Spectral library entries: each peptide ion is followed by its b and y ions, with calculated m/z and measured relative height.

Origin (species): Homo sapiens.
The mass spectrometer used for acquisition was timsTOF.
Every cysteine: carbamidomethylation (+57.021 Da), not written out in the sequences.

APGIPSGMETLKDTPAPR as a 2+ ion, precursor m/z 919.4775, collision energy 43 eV
440.2616/79 <y4>
541.3093/84 <y5>
656.3362/100 <y6>
840.3920/45 <b9>
1315.6675/75 <y12>

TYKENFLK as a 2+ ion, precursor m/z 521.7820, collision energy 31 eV
260.1969/7 <y2>
265.1183/8 <b2>
407.2653/7 <y3>
521.3082/9 <y4>
522.2559/15 <b4>
636.2988/4 <b5>
650.3508/35 <y5>
778.4457/100 <y6>
783.3672/12 <b6>
896.4512/4 <b7>
941.5091/9 <y7>

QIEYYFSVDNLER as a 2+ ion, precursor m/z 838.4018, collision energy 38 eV
242.1499/52 <b2>
304.1616/30 <y2>
371.1925/87 <b3>
417.2456/51 <y3>
531.2885/33 <y4>
534.2559/24 <b4>
646.3155/100 <y5>
697.3192/26 <b5>
745.3839/37 <y6>
832.4159/66 <y7>
844.3876/21 <b6>
931.4196/37 <b7>
979.4843/46 <y8>
1142.5476/24 <y9>
1305.6110/23 <y10>
1372.6420/39 <b11>
1434.6536/18 <y11>
1547.7377/16 <y12>

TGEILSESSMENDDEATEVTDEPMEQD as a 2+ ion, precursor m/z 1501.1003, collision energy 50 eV
262.1034/75 <y2>
514.2872/55 <b5>
601.3192/31 <b6>
619.2392/57 <y5>
748.2818/53 <y6>
863.3087/51 <y7>
904.4258/53 <b9>
964.3564/52 <y8>
1035.4663/99 <b10>
1063.4248/79 <y9>
1192.4674/100 <y10>
1293.5151/31 <y11>
1364.5522/50 <y12>

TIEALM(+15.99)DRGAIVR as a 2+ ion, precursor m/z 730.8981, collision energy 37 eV
344.1816/100 <b3>
415.2187/51 <b4>
528.3028/39 <b5>
675.3382/42 <b6>
933.4935/62 <y8>
1046.5775/32 <y9>
1117.6146/22 <y10>